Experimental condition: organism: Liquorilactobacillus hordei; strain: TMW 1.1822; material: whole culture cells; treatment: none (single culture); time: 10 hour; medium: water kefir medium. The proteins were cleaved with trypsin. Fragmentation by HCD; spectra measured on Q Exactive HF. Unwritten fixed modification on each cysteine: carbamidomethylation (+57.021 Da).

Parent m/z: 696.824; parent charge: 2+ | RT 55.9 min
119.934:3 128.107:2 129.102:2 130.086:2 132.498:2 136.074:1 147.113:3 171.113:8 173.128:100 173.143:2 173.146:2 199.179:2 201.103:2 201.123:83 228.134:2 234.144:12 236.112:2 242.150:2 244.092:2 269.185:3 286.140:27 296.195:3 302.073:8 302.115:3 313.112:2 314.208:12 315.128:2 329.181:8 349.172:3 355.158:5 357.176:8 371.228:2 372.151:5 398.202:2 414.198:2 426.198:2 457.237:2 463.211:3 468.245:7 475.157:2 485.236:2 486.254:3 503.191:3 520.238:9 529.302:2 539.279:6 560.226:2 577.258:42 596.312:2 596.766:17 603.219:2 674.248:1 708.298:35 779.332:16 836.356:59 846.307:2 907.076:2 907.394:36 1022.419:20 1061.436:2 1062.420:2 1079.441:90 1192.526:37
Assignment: SIIGDAGAMGGNDSK [very strong]
PTMs: none; Elemental formula: C55H93N17O23S; Backbone bonds with an ion: 13 of 14; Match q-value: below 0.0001; From protein: Proline--tRNA ligase (proS, A0A3Q8C9P8); Position in protein: 194-208; Organism: Liquorilactobacillus hordei
Ion assignments:
119.934 3 none
128.107 2 none
129.102 2 y1-H2O
130.086 2 y1-NH3
132.498 2 none
136.074 1 none
147.113 3 y1
171.113 8 int. IG
173.128 100 a2
173.143 2 none
173.146 2 none
199.179 2 none
201.103 2 none
201.123 83 b2
228.134 2 none
234.144 12 y2
236.112 2 none
242.150 2 none
244.092 2 int. GDA
269.185 3 none
286.140 27 int. IGD
296.195 3 b3-H2O
302.073 8 none
302.115 3 none
313.112 2 none
314.208 12 b3
315.128 2 int. DAGA
329.181 8 none
349.172 3 y3
355.158 5 none
357.176 8 int. IGDA
371.228 2 b4
372.151 5 none
398.202 2 none
414.198 2 none
426.198 2 none
457.237 2 none
463.211 3 y4
468.245 7 b5-H2O
475.157 2 none
485.236 2 none
486.254 3 b5
503.191 3 none
520.238 9 y5
529.302 2 none
539.279 6 b6-H2O
560.226 2 y6-NH3
577.258 42 y6
596.312 2 none
596.766 17 y13 2+
603.219 2 none
674.248 1 none
708.298 35 y7
779.332 16 y8
836.356 59 y9
846.307 2 none
907.076 2 none
907.394 36 y10
1022.419 20 y11
1061.436 2 y12-H2O
1062.420 2 y12-NH3
1079.441 90 y12
1192.526 37 y13